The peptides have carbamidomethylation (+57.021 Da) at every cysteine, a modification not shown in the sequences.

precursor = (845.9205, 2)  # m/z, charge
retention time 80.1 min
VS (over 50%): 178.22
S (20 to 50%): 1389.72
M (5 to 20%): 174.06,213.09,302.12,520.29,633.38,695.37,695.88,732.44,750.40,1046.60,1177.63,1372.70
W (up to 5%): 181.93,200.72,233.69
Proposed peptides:
#1 [+42.0106]-MQPDMSLNVIK[+114.0429]MK, 98%
PTMs: acetylation on the N-terminus and a diglycine remnant of ubiquitin on K11; Formula: C71H123N19O22S3; Error: +0.7 ppm; Explained intensity: 49%; Backbone bonds with an ion: 7 of 12; Protein: Receptor-interacting serine/threonine-protein kinase 1 (RIPK1, Q13546); Protein positions: 1-13; Species: Homo sapiens
Identified fragments: 174.06 [b1], 213.09 [int. PD], 302.12 [b2], 520.29 [y3], 633.38 [y4], 695.37 [y11++], 732.44 [y5], 750.40 [y12-H2O++], 1046.60 [y8], 1177.63 [y9], 1372.70 [y11-NH3], 1389.72 [y11]

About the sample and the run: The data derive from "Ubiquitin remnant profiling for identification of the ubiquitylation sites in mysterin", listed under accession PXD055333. Sample from Homo sapiens. Sample conditions: strain: HEK293T; material: cells; genotype: mysterin RING finger and RZ finger mutant (H4014N/H4509A) overexpression; extract: K-ε-GG ubiquitin remnant peptide enrichment. The digesting enzyme was trypsin. The spectra come from Orbitrap Fusion Lumos, and fragmentation was by HCD.